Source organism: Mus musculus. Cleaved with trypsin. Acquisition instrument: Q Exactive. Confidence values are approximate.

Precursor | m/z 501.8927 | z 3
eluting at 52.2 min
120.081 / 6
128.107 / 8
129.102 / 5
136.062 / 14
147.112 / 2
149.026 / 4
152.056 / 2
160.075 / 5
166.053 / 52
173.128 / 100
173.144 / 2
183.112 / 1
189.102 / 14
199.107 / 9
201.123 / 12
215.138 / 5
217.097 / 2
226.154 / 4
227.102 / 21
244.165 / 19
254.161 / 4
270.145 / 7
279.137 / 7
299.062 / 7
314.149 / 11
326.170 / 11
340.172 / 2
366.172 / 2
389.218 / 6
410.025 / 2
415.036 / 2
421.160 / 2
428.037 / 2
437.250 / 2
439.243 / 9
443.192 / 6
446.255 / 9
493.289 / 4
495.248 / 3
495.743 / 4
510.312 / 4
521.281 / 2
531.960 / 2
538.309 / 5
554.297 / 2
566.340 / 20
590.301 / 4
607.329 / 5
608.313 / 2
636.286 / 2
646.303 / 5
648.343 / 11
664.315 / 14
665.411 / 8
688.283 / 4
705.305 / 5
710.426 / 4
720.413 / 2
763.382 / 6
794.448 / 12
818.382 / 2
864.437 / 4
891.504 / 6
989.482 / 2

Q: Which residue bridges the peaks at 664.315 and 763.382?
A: The residue matching the gap of 99.067 is valine (V), residue mass 99.068.

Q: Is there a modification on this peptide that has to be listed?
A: The answer is yes: phosphorylation on S3 and phosphorylation on S10.

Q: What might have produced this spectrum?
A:
- SIS[+79.9663]FPEVPRS[+79.9663]PK, probability 90%
- S[+79.9663]ISFPEVPRS[+79.9663]PK, probability 10%

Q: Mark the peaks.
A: a2 at 173.13, int. PE at 227.10, y5-H3PO4 at 566.34, y2 at 244.17, y5 at 664.32, b2 at 201.12, y7-H3PO4 at 794.45, int. PEV at 326.17, int. PE-CO at 199.11, y8-H3PO4++ at 446.26, y6-H3PO4 at 665.41, b3-H3PO4 at 270.15, y8-H3PO4 at 891.50, y6 at 763.38, F immonium at 120.08, y1-H2O at 129.10, y5-H2O at 646.30, y2-H2O at 226.15, int. PR at 254.16, y8++ at 495.25, y8 at 989.48, y1 at 147.11, int. PRS[+79.9663] at 421.16, b2-H2O at 183.11

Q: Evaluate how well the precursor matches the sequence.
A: Referenced to the computed m/z of 501.8930, the error is -0.6 ppm.

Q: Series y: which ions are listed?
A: y1, y2, y5, y6 and y8.

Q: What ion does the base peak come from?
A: The identity of the m/z 173.128 peak is a2: the first 2 residues (SI), charge 1+, minus CO.